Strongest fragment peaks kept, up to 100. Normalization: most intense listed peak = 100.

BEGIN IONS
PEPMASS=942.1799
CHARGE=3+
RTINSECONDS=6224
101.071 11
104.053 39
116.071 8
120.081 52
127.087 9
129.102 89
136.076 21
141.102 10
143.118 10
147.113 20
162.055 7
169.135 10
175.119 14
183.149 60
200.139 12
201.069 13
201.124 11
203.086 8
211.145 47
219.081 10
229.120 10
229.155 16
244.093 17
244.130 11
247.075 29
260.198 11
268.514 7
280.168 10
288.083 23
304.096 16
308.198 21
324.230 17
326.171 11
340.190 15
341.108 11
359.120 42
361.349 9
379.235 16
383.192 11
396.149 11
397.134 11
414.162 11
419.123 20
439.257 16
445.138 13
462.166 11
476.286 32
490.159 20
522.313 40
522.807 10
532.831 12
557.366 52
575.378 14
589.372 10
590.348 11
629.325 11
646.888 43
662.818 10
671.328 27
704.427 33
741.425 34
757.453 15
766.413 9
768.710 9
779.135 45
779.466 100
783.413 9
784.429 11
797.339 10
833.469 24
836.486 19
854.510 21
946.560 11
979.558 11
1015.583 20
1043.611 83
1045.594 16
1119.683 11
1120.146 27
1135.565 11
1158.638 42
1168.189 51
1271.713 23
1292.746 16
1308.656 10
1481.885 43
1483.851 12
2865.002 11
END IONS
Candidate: MDGDAPPIASFKLPILDPLEFPVTIK - very high
PTMs: none
Precursor error: +1.6 ppm
Intensity explained: 51%
Observed mass: 2823.518 Da
Fragment assignments:
| m/z | ion |
|---|---|
| 147.113 | y1 |
| 260.198 | y2 |
| 557.366 | y5 |
| 704.427 | y6 |
| 833.469 | y7 |
| 946.560 | y8 |
| 1043.611 | y9 |
| 522.313 | y9^2+ |
| 1158.638 | y10 |
| 1271.713 | y11 |
| 1481.885 | y13 |
| 741.425 | y13^2+ |
| 1119.683 | y20^2+ |
| 1168.189 | y21^2+ |
| 247.075 | b2 |
| 304.096 | b3 |
| 419.123 | b4 |
| 490.159 | b5 |
| 797.339 | b8 |
| 129.102 | y1-H2O |
| 219.081 | a2 |
| 462.166 | a5 |
| 244.093 | GDA internal |
| 288.083 | DGD internal |
| 308.198 | PPI internal |
| 324.230 | LPI internal |
| 326.171 | LDP internal |
| 359.120 | DGDA internal |
| 379.235 | APPI internal |
| 439.257 | PILD internal |
| 476.286 | SFKL internal |
| 104.053 | imm. M |
| 120.081 | imm. F |

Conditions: Derived from Marchantia polymorpha. Cleavage enzyme: trypsin. Fragmentation by HCD; spectra measured on Q Exactive.